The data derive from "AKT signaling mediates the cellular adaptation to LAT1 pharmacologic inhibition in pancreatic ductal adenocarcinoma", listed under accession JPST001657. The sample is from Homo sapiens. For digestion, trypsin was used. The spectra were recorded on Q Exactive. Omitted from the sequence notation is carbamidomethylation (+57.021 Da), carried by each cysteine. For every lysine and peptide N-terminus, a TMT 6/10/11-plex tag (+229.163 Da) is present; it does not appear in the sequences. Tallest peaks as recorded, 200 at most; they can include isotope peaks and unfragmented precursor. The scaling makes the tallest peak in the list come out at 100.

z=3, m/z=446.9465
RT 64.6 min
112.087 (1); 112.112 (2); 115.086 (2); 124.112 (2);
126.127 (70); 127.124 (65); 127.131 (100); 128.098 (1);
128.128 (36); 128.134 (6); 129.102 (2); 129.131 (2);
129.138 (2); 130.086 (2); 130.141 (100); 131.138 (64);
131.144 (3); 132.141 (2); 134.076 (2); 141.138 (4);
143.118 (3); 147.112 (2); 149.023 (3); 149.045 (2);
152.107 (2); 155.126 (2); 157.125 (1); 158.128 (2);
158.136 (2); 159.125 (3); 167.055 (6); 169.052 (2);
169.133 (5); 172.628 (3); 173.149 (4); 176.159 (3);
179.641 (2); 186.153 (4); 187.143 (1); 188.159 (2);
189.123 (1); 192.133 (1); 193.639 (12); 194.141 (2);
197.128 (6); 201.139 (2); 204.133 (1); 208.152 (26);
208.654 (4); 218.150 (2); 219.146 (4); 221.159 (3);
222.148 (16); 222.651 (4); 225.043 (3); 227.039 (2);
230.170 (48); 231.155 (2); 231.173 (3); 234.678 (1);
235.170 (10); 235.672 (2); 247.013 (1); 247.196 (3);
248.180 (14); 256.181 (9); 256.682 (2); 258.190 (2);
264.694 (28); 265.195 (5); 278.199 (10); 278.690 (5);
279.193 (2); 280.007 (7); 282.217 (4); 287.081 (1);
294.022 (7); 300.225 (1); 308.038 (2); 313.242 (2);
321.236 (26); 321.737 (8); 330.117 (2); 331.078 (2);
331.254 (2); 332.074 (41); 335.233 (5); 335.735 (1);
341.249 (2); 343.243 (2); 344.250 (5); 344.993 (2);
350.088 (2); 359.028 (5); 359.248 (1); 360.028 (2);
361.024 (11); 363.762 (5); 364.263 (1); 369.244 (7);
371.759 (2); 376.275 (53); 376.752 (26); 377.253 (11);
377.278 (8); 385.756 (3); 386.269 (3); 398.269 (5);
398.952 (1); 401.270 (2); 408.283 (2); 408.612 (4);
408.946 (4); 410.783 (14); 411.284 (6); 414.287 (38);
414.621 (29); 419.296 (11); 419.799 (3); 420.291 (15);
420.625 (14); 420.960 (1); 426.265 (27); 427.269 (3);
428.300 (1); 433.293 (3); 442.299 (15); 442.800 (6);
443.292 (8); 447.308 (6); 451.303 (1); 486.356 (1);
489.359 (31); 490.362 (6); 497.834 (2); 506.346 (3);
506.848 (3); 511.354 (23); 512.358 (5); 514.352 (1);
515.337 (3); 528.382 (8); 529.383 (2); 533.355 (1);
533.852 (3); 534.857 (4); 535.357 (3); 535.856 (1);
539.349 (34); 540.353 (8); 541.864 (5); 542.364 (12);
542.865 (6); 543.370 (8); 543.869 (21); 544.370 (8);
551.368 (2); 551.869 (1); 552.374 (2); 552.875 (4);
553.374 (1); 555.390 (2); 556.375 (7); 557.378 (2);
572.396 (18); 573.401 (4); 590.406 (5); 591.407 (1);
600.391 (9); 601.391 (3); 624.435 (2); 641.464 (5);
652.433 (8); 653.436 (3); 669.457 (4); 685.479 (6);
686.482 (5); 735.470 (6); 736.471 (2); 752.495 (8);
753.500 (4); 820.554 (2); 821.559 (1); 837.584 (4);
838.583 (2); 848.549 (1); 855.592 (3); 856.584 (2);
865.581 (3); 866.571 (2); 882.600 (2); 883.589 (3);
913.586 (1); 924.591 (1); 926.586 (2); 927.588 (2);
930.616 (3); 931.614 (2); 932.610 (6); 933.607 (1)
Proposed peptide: RGILT[Phospho]LK
Assignment confidence: secure
Competing matches: none close
Modified residues: phosphorylation on T5
Elemental formula: C52[13C]8H110N13[15N]2O16P
Theoretical neutral mass: 1337.8202 Da
Share of listed intensity explained: 58%
Bonds covered: 6 of 6
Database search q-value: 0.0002
Precursor neutral mass: 1337.818 Da
Residues whose order the peaks leave open: none
Assignments:
reporter ion: 130.141
reporter ion: 127.131
reporter ion: 126.127
reporter ion: 127.124
reporter ion: 131.138
y1: 376.275
whole tag: 230.170
p-98^3+: 414.287
reporter ion: 128.128
b3-17: 539.349
y2: 489.359
p-98^3+ isotope: 414.621
b2-17: 426.265
b5-98^2+: 376.752
y3-98: 572.396
b2^2+: 222.148
b1^2+: 193.639
b5-98^2+ isotope: 377.253
b5-98: 752.495
b3-17 isotope: 540.353
b2: 443.292
b4-17: 652.433
a3: 528.382
y1 isotope: 377.278
b3: 556.375
reporter ion: 128.134
y2 isotope: 490.362
y4-98: 685.479
y4-98 isotope: 686.482
b4^2+: 335.233
a4: 641.464
b3^2+: 278.690
y3-98 isotope: 573.401
b4: 669.457
b2^2+ isotope: 222.651
b5-98 isotope: 753.500
reporter ion: 131.144
whole tag isotope: 231.173
b2-17 isotope: 427.269
b1: 386.269
y6-98: 855.592
b6-98^2+: 433.293
b4-17 isotope: 653.436
b6-98: 865.581
b3 isotope: 557.378
reporter ion isotope: 132.141
reporter ion: 129.138
y4-98^2+: 343.243
a3 isotope: 529.383
b3^2+ isotope: 279.193
b1^2+ isotope: 194.141
reporter ion: 129.131
b4^2+ isotope: 335.735
Imm-R-17: 112.087
y1-17: 359.248
y6-98^2+: 428.300